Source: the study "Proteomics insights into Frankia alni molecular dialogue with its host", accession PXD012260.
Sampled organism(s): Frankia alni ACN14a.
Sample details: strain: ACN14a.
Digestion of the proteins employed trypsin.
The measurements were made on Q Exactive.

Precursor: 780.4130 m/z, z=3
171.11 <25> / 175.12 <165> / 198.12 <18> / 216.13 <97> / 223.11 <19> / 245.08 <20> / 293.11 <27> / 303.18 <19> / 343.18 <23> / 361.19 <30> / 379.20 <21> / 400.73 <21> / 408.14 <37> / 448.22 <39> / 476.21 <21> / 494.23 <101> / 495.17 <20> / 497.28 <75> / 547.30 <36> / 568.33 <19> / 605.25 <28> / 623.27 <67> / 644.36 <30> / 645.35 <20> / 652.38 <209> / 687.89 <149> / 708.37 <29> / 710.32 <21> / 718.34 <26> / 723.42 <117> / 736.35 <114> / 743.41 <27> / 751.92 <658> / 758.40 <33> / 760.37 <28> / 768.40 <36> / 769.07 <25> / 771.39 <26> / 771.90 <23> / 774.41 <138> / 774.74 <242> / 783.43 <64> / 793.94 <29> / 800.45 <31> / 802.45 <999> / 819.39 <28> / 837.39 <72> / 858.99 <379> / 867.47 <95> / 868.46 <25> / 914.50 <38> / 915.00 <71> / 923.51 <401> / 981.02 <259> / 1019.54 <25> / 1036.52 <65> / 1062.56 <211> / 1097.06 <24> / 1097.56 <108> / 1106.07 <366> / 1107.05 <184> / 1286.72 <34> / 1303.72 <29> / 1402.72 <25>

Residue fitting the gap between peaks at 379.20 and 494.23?
The distance between the peaks is 115.03, which fits the residue mass of aspartate (D), 115.03.

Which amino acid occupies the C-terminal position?
Arginine, R.

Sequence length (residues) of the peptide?
21 residues.

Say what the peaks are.
y1 (175.12) | y2 (303.18) | y4 (547.30) | y6 (800.45) | y6(2+) (400.73) | y9(2+) (568.33) | y11(2+) (652.38) | y12(2+) (687.89) | y13(2+) (723.42) | y14(2+) (751.92) | y15(2+) (802.45) | y16(2+) (858.99) | y17(2+) (923.51) | y18(2+) (981.02) | y19(2+) (1062.56) | y20(2+) (1106.07) | b2 (216.13) | b3 (379.20) | b4 (494.23) | b5 (623.27) | b6 (736.35) | b7 (837.39) | b14 (1402.72) | y6-17 (783.43) | y8-17 (1019.54) | y11-17 (1286.72) | y14-17(2+) (743.41) | y15-17(2+) (793.94) | y17-18(2+) (914.50) | y17-17(2+) (915.00) | y20-18(2+) (1097.06) | y20-17(2+) (1097.56) | b2-18 (198.12) | b3-18 (361.19) | b4-18 (476.21) | b5-18 (605.25) | b6-18 (718.34) | b7-18 (819.39) | prec-18(3+) (774.41) | prec-17(3+) (774.74) | internal AV (171.11) | internal DE (245.08) | internal YDE (408.14)

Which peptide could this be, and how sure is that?
KSYDELTGAAPAVVHPRPFQR
Conf.: 99%

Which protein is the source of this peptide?
Maltokinase (FRAAL5901, Q0RDE3), residues 294 to 314.

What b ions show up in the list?
b2, b3, b4, b5, b6, b7 and b14.